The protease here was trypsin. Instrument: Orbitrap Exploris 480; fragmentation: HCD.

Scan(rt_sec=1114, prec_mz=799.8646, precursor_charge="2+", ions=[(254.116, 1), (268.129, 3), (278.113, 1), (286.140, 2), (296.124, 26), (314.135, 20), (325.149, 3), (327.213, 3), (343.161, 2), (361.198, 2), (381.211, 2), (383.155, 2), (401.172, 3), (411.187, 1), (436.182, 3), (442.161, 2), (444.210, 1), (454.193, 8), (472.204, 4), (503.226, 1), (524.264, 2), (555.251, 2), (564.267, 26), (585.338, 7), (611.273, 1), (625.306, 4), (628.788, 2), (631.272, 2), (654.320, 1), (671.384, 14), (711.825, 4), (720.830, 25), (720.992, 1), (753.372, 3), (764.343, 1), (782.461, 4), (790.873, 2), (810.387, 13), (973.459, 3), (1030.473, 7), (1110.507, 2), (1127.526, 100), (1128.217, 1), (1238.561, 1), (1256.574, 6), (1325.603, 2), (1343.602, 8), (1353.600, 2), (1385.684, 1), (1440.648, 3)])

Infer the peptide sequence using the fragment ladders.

Neutral mass 1597.715 Da (precursor m/z 799.8646, 2+).

y-ion series, C-terminus onward, starting at 19.018 (water plus a proton):
y2 361.198: +342.180 = possibly R + W
y3 524.264: +163.066 = Y
y4 625.306: +101.042 = T
y5 753.372: +128.066 = Q
y6 810.387: +57.015 = G
y7 973.459: +163.072 = Y
y8 1030.473: +57.014 = G
y9 1127.526: +97.053 = P
y10 1256.574: +129.048 = E
y11 1343.602: +87.028 = S
y12 1440.648: +97.046 = P
Subtract the last y ion from the whole peptide (MH+): 158.07 = possibly A + S, or G + T

Reading the b ions from the N-terminus, with a proton (1.007) as the start:
b 343.161: +342.154 = a gap, not read here
b 472.204: +129.043 = E

Together the steps give (158.07 Da)PSEPGYGQTY(342.180 Da), with each open stretch written as its mass.

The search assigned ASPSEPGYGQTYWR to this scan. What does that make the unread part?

The gap of 158.07 is AS, calculated 158.069.
The gap of 342.180 is WR, calculated 342.180.
Peptide mass: 1597.716 Da (calculated).

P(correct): 0.99
Peak labels: [(278.113, "internal GYG"), (296.124, "internal PSE-H2O"), (314.135, "internal PSE"), (325.149, "b4-H2O"), (343.161, "b4"), (361.198, "y2"), (411.187, "internal PSEP"), (444.210, "a5"), (454.193, "b5-H2O"), (472.204, "b5"), (503.226, "internal PGYGQ"), (524.264, "y3"), (564.267, "y9++"), (625.306, "y4"), (628.788, "y10++"), (631.272, "internal PSEPGY"), (711.825, "y12-H2O++"), (720.830, "y12++"), (753.372, "y5"), (764.343, "y13++"), (810.387, "y6"), (973.459, "y7"), (1030.473, "y8"), (1110.507, "y9-NH3"), (1127.526, "y9"), (1238.561, "y10-H2O"), (1256.574, "y10"), (1325.603, "y11-H2O"), (1343.602, "y11"), (1440.648, "y12")]